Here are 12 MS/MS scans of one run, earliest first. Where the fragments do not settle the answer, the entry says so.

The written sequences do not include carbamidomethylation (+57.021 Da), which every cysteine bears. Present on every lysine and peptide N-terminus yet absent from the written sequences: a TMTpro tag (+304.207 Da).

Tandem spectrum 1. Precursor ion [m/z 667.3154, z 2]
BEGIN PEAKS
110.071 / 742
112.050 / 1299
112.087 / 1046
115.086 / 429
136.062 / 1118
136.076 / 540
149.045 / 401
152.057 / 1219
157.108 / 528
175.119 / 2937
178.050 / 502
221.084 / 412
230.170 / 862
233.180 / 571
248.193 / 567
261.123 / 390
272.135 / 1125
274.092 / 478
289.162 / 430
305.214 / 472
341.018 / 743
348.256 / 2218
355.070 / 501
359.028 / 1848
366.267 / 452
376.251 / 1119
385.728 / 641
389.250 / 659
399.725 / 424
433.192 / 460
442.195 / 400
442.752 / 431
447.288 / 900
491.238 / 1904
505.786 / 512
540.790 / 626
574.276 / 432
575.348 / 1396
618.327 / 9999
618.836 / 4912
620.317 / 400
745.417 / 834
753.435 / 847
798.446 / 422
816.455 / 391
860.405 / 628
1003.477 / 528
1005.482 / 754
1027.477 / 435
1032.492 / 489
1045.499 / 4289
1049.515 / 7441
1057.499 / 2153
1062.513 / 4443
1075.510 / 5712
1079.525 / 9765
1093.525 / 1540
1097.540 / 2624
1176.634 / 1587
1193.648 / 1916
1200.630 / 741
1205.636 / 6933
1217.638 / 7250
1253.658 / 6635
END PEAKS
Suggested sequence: AAQST[Phospho]AMNR (prob. 80%); alternatively AAQS[Phospho]TAMNR (prob. 20%)
The site of the modification is ambiguous.
Fragment ions (first sequence): 112.087 is immonium R-NH3; 157.108 is y1-H2O; 175.119 is y1; 272.135 is y2-NH3; 289.162 is y2; 305.214 is intact tag; 348.256 is a1; 376.251 is b1; 447.288 is b2; 491.238 is y4; 574.276 is y5-H3PO4; 575.348 is b3; 618.327 is parent-H3PO4++; 745.417 is b5-H3PO4; 816.455 is b6-H3PO4; 860.405 is y8-H3PO4

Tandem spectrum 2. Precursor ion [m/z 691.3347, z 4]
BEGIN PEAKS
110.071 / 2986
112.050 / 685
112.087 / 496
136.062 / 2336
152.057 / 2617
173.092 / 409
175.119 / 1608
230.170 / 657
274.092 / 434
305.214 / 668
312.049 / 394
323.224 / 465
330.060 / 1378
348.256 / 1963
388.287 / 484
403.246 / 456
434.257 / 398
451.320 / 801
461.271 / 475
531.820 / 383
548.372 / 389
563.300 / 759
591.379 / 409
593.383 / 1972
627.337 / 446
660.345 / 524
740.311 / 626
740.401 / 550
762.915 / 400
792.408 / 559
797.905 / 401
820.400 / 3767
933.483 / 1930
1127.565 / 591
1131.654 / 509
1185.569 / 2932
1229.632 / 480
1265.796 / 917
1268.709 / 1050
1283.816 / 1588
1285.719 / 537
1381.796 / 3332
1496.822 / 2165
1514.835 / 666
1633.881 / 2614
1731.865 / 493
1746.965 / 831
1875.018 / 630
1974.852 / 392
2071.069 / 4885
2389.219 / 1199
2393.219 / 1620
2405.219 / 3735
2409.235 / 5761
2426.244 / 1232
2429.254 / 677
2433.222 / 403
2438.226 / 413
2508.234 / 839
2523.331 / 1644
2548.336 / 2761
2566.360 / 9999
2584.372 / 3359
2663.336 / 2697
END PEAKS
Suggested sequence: EEQELHDIHS[Phospho]TRS[Phospho]KER (prob. 85%); alternatively EEQELHDIHS[Phospho]T[Phospho]RSKER (prob. 5%); alternatively EEQELHDIHST[Phospho]RS[Phospho]KER (prob. 5%)
The site of the modification is ambiguous.
Modified residues: phosphorylation on S10 and phosphorylation on S13
Fragment ions (first sequence): 110.071 is immonium H; 112.087 is immonium R-NH3; 175.119 is y1; 305.214 is intact tag; 403.246 is y4-H3PO4++; 434.257 is b1; 531.820 is y6-H3PO4++; 563.300 is b2; 792.408 is a4; 797.905 is y10-H3PO4++; 820.400 is b4; 933.483 is b5; 1185.569 is b7; 1229.632 is y7-H3PO4; 1731.865 is y11-H3PO4

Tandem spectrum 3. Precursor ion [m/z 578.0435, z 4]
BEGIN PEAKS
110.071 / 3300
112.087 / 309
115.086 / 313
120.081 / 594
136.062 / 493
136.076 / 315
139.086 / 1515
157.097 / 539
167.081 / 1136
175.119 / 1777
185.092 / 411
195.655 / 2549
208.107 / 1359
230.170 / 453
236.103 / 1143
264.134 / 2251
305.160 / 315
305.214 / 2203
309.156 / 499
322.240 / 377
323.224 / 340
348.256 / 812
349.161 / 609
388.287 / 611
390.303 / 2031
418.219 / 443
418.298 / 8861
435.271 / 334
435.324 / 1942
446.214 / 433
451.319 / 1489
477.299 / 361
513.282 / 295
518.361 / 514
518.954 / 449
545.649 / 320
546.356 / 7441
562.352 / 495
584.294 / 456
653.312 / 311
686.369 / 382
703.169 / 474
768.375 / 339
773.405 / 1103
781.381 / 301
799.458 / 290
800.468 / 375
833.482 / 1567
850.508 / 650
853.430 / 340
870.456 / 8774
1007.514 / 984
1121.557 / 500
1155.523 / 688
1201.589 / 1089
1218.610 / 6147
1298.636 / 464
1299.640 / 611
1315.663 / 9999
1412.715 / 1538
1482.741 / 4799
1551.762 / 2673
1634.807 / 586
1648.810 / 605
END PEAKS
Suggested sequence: IQPSS[Phospho]PPPNHPSNHLFR (prob. 85%); alternatively IQPS[Phospho]SPPPNHPSNHLFR (prob. 15%)
The site of the modification is ambiguous.
Modified residues: phosphorylation on S5
Fragment ions (first sequence): 110.071 is immonium H; 112.087 is immonium R-NH3; 120.081 is immonium F; 157.097 is internal PS-CO; 167.081 is internal PS-H2O; 175.119 is y1; 185.092 is internal PS; 305.160 is y2-NH3; 305.214 is intact tag; 309.156 is internal PPN; 349.161 is internal PNH; 390.303 is a1; 418.298 is b1; 435.271 is y3; 446.214 is internal PPNH; 518.361 is a2; 546.356 is b2; 686.369 is y5; 773.405 is y6; 799.458 is b5-H3PO4; 853.430 is y7-NH3; 870.456 is y7; 1007.514 is y8; 1121.557 is y9; 1201.589 is y10-NH3; 1218.610 is y10; 1298.636 is y11-NH3; 1299.640 is y11-NH3 isotope; 1315.663 is y11; 1412.715 is y12

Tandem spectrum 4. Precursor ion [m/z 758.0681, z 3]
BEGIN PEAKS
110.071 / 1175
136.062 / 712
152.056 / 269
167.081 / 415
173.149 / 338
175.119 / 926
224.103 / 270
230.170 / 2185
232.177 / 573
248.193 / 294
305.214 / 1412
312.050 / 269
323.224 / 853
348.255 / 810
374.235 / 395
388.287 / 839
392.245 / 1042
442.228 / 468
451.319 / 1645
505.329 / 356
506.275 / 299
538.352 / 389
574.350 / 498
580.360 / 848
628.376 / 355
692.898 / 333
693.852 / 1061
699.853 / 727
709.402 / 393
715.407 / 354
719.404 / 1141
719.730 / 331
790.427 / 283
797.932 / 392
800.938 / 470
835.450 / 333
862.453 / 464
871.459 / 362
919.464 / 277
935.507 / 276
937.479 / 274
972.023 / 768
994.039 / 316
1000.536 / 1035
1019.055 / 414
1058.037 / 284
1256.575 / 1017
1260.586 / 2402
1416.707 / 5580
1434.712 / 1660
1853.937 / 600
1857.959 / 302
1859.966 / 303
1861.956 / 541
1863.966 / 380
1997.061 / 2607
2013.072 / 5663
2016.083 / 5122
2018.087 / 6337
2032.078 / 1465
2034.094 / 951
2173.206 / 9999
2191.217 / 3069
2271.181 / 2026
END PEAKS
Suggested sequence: SLS[Phospho]SEENKEEK (prob. 85%)
Modified residues: phosphorylation on S3
Fragment ions: 305.214 is intact tag; 392.245 is b1; 451.319 is y1; 505.329 is b2; 574.350 is b3-H3PO4; 580.360 is y2; 628.376 is y5++; 692.898 is y6++; 709.402 is y3; 790.427 is b5-H3PO4; 797.932 is b9-H3PO4++; 800.938 is y8++; 835.450 is y9-H3PO4++; 862.453 is b10-H3PO4++; 919.464 is b6-H3PO4

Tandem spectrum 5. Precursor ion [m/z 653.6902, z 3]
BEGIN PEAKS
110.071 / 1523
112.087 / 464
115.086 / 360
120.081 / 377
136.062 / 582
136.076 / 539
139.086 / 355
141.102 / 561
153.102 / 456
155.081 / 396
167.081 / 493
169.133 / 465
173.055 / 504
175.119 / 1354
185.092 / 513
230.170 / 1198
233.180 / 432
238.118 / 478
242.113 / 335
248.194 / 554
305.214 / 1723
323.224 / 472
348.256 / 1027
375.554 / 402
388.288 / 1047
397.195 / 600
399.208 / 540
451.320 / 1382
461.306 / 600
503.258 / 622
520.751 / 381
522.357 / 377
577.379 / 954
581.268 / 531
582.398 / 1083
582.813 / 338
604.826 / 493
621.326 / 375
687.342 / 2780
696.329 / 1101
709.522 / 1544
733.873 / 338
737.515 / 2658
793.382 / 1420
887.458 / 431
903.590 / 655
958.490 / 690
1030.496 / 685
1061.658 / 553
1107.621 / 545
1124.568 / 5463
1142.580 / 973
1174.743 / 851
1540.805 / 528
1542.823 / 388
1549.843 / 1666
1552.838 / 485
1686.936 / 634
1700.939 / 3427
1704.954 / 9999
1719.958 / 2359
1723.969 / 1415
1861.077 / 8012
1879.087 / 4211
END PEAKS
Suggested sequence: KPS[Phospho]ASLPSPSGSR (prob. 95%)
Modified residues: phosphorylation on S3
Fragment ions: 112.087 is immonium R-NH3; 175.119 is y1; 242.113 is internal PSG; 305.214 is intact tag; 503.258 is y5; 687.342 is y7; 709.522 is a1; 737.515 is b1; 887.458 is y9; 903.590 is b3-H3PO4; 958.490 is y10; 1061.658 is b5-H3PO4; 1124.568 is y12-H3PO4; 1174.743 is b6-H3PO4

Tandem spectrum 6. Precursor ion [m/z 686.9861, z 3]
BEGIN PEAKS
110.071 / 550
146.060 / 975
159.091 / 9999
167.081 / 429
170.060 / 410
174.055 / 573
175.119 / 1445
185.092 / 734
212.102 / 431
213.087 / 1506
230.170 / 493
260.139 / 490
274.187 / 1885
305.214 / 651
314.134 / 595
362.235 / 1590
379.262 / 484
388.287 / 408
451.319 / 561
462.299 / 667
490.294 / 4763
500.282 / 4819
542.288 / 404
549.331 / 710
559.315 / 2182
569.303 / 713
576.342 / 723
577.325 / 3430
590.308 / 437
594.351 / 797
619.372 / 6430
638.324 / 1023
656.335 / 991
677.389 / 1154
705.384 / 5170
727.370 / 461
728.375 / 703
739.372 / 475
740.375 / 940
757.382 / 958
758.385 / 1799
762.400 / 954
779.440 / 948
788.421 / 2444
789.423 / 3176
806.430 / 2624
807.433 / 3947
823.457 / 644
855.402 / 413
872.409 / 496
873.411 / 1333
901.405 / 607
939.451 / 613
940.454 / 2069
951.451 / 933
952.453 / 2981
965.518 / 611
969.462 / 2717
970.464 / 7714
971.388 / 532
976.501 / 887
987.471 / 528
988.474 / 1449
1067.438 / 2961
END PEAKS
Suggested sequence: GQSQTWPDTSS[Phospho]PEVR (prob. 90%); alternatively GQSQTWPDTS[Phospho]SPEVR (prob. 5%)
The site of the modification is ambiguous.
Modified residues: phosphorylation on S11
Fragment ions (first sequence): 159.091 is immonium W; 175.119 is y1; 185.092 is internal PD-CO; 213.087 is internal PD; 274.187 is y2; 305.214 is intact tag; 314.134 is internal PDT; 362.235 is b1; 462.299 is a2; 490.294 is b2; 500.282 is y4; 549.331 is a3; 559.315 is b3-H2O; 569.303 is y5-H3PO4; 577.325 is b3; 656.335 is y6-H3PO4; 677.389 is a4; 705.384 is b4; 757.382 is y7-H3PO4; 788.421 is b5-H2O; 806.430 is b5; 872.409 is y8-H3PO4; 969.462 is y9-H3PO4; 1067.438 is y9

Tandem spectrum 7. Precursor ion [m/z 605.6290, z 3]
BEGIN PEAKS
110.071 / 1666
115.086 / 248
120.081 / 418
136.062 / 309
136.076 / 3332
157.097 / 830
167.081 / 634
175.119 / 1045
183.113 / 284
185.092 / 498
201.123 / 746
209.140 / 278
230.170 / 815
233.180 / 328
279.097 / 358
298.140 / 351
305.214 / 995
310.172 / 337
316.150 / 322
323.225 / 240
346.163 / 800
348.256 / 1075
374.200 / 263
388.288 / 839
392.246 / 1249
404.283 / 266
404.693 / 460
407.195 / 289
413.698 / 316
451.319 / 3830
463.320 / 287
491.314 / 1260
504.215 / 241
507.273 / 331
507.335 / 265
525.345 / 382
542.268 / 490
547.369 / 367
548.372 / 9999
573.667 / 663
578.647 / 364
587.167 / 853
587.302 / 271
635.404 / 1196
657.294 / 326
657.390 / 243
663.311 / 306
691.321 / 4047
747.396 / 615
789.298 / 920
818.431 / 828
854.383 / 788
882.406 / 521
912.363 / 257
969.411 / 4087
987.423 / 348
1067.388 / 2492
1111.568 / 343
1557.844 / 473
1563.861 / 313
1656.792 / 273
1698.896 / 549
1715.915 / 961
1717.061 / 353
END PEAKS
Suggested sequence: SDS[Phospho]DYDLSPK (prob. 99%)
Modified residues: phosphorylation on S3
Fragment ions: 136.076 is immonium Y; 157.097 is internal SP-CO; 167.081 is internal SP-H2O; 183.113 is internal LS-H2O; 185.092 is internal SP; 201.123 is internal LS; 279.097 is internal DY; 298.140 is internal DLS-H2O; 305.214 is intact tag; 316.150 is internal DLS; 392.246 is b1; 451.319 is y1; 507.273 is b2; 548.372 is y2; 635.404 is y3; 691.321 is b4-H3PO4; 789.298 is b4; 854.383 is b5-H3PO4; 969.411 is b6-H3PO4; 1067.388 is b6

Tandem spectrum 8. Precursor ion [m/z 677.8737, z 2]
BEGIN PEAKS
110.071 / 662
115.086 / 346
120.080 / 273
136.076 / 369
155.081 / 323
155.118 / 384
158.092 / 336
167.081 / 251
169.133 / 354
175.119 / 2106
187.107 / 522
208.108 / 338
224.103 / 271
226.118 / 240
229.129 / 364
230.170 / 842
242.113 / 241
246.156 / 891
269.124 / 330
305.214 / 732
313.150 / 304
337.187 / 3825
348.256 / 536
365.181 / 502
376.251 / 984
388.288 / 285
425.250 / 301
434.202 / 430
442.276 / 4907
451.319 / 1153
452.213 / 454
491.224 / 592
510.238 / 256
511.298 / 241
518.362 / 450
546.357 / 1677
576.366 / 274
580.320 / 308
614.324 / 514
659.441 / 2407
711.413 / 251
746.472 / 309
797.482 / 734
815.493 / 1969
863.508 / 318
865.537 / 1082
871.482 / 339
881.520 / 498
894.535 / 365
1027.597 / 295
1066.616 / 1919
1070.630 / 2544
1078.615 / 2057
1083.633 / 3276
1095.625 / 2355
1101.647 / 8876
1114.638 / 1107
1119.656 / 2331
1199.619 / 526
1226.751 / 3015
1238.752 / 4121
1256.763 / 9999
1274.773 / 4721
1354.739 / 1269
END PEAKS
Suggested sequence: AGLLSS[Phospho]PVAR (prob. 99%)
Modified residues: phosphorylation on S6
Fragment ions: 158.092 is y1-NH3; 175.119 is y1; 229.129 is y2-NH3; 246.156 is y2; 305.214 is intact tag; 348.256 is a1; 376.251 is b1; 425.250 is y4-NH3; 442.276 is y4; 511.298 is y5-H3PO4; 518.362 is a3; 546.357 is b3; 659.441 is b4; 711.413 is y7-H3PO4; 746.472 is b5; 815.493 is b6-H3PO4; 881.520 is y9-H3PO4; 1354.739 is parent

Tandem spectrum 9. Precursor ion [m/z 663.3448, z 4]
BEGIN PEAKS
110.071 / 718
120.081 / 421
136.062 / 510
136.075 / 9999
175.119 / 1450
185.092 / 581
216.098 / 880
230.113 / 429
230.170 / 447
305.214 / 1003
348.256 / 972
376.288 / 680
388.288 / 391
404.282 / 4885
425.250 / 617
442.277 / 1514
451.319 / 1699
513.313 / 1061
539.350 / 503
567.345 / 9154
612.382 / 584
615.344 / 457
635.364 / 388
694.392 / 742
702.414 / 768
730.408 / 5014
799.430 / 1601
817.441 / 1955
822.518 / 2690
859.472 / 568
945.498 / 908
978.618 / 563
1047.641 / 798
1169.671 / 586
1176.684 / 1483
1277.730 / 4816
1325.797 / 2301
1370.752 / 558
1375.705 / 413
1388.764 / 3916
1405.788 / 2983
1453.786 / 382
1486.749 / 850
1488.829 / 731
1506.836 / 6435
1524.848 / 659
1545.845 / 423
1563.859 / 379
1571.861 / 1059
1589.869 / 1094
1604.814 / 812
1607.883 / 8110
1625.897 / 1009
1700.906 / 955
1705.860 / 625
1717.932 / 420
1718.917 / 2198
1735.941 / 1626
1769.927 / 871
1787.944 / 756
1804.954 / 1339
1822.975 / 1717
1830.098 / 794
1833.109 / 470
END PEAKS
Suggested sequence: VYYSQTTQTES[Phospho]RPLVAPGIR (prob. 85%); alternatively VYYSQTTQT[Phospho]ESRPLVAPGIR (prob. 10%)
The site of the modification is ambiguous.
Modified residues: phosphorylation on S11
Fragment ions (first sequence): 136.075 is immonium Y; 175.119 is y1; 216.098 is internal SQ; 230.113 is internal QT; 305.214 is intact tag; 376.288 is a1; 404.282 is b1; 425.250 is y4-NH3; 442.277 is y4; 513.313 is y5; 539.350 is a2; 567.345 is b2; 612.382 is y6; 702.414 is a3; 730.408 is b3; 799.430 is b4-H2O; 817.441 is b4; 822.518 is y8; 945.498 is b5; 978.618 is y9; 1047.641 is y10-H3PO4; 1176.684 is y11-H3PO4; 1277.730 is y12-H3PO4; 1375.705 is y12; 1405.788 is y13-H3PO4; 1486.749 is y13-NH3; 1506.836 is y14-H3PO4; 1604.814 is y14; 1607.883 is y15-H3PO4; 1705.860 is y15; 1735.941 is y16-H3PO4; 1822.975 is y17-H3PO4

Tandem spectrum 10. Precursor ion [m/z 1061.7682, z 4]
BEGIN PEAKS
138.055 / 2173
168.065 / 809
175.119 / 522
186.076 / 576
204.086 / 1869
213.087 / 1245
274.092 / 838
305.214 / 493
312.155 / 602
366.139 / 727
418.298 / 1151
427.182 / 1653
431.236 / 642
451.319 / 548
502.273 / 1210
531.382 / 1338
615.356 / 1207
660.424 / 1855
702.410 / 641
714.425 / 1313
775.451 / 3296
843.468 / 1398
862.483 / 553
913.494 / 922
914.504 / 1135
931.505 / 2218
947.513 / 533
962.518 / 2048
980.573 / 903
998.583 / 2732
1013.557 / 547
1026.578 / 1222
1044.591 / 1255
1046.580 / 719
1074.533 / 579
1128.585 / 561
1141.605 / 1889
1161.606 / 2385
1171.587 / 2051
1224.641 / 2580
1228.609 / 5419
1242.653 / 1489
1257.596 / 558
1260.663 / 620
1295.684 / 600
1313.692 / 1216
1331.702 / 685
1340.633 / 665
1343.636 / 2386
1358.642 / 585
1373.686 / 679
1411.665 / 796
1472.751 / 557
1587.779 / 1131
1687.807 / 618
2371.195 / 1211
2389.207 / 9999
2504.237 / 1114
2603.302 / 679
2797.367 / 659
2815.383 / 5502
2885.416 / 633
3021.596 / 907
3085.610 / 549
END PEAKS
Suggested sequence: LLEDSS[Phospho]LDTAPDVDPGKDSSAVDGPCAEVLAQQR (prob. 95%)
Modified residues: phosphorylation on S6
Fragment ions: 175.119 is y1; 213.087 is internal PD; 305.214 is intact tag; 312.155 is internal PDV; 418.298 is b1; 427.182 is internal PDVD; 431.236 is y3; 502.273 is y4; 531.382 is b2; 615.356 is y5; 660.424 is b3; 702.410 is internal DPGK; 714.425 is y6; 775.451 is b4; 843.468 is y7; 862.483 is b5; 914.504 is y8; 931.505 is b6-H3PO4; 1044.591 is b7-H3PO4; 1074.533 is y9; 1171.587 is y10; 1228.609 is y11; 1257.596 is b8; 1260.663 is b9-H3PO4; 1331.702 is b10-H3PO4; 1340.633 is b9-H2O; 1343.636 is y12; 1358.642 is b9; 1411.665 is b10-H2O; 1687.807 is y16; 2371.195 is y20-H2O; 2389.207 is y20; 2504.237 is y21; 2603.302 is y22; 2797.367 is y24-H2O; 2815.383 is y24

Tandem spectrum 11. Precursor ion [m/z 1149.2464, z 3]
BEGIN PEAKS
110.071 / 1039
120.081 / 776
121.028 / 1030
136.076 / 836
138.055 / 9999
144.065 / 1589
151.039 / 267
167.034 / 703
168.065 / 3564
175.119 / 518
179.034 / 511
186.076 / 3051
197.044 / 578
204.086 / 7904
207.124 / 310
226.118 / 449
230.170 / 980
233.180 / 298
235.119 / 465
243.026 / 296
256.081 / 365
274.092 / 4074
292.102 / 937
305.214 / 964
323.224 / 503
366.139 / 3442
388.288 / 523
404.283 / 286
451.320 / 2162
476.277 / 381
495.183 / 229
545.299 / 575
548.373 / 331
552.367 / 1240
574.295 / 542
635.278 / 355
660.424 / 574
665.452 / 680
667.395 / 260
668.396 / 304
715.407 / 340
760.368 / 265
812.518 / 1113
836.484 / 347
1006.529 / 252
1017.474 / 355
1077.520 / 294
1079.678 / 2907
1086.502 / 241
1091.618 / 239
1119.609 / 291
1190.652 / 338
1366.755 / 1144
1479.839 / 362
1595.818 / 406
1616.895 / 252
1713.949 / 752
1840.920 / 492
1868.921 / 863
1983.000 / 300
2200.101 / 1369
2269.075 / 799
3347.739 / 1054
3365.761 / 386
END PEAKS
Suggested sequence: GNS[Phospho]GLGFSIAGGTDNPHIGDDPGIFITK (prob. 98%)
Modified residues: phosphorylation on S3
Fragment ions: 110.071 is immonium H; 120.081 is immonium F; 305.214 is intact tag; 451.320 is y1; 476.277 is b2; 545.299 is b3-H3PO4; 552.367 is y2; 635.278 is internal PHIGDD; 665.452 is y3; 715.407 is b5-H3PO4; 812.518 is y4; 1006.529 is b8-H3PO4; 1017.474 is b7; 1077.520 is b20-H3PO4++; 1079.678 is y7; 1086.502 is b8-H2O; 1119.609 is b9-H3PO4; 1190.652 is b10-H3PO4; 1366.755 is y10; 1479.839 is y11; 1616.895 is y12; 1713.949 is y13; 1868.921 is b17-H3PO4; 2269.075 is b21-H3PO4

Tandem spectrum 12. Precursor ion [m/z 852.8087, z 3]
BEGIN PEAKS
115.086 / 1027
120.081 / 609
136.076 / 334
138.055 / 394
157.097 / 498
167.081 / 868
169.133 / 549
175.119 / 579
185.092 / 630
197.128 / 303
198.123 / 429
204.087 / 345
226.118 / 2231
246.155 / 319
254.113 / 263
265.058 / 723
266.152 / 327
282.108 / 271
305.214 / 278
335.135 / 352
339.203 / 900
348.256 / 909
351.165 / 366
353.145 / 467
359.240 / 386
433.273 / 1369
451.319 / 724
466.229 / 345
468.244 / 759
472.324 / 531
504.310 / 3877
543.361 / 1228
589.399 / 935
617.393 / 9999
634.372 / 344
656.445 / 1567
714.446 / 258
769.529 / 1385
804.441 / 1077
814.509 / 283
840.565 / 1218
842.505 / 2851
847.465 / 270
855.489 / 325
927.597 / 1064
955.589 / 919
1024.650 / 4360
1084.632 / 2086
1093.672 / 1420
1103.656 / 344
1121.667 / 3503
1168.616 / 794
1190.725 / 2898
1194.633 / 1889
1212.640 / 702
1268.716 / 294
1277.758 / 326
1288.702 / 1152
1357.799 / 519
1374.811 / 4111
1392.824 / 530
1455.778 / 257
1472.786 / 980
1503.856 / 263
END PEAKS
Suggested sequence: QALPQLEPSPS[Phospho]PSALLALLAR (prob. 99%)
Modified residues: phosphorylation on S11
Fragment ions: 157.097 is internal PS-CO; 167.081 is internal PS-H2O; 175.119 is y1; 185.092 is internal PS; 198.123 is internal PQ-CO; 226.118 is internal PQ; 246.155 is y2; 265.058 is internal PS[Phospho]; 305.214 is intact tag; 339.203 is internal LPQ; 359.240 is y3; 433.273 is b1; 468.244 is internal PQLE; 472.324 is y4; 504.310 is b2; 543.361 is y5; 589.399 is a3; 617.393 is b3; 656.445 is y6; 714.446 is b4; 769.529 is y7; 814.509 is a5; 840.565 is y8; 842.505 is b5; 927.597 is y9; 955.589 is b6; 1024.650 is y10; 1084.632 is b7; 1093.672 is y11-H3PO4; 1190.725 is y12-H3PO4; 1268.716 is b9; 1277.758 is y13-H3PO4; 1288.702 is y12; 1374.811 is y14-H3PO4; 1472.786 is y14; 1503.856 is y15-H3PO4

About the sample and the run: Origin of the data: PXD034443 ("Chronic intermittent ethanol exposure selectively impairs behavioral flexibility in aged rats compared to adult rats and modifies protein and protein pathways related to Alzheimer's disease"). Sample organism: Rattus norvegicus. Experimental condition: material: hippocampus; time: aged (70 weeks old at start); extract: phosphopeptide enrichment; tmt mix: ethanol gavage and water gavage rats; fraction: 4. The peptides come from proteins digested with trypsin. The spectra were recorded on Q Exactive HF.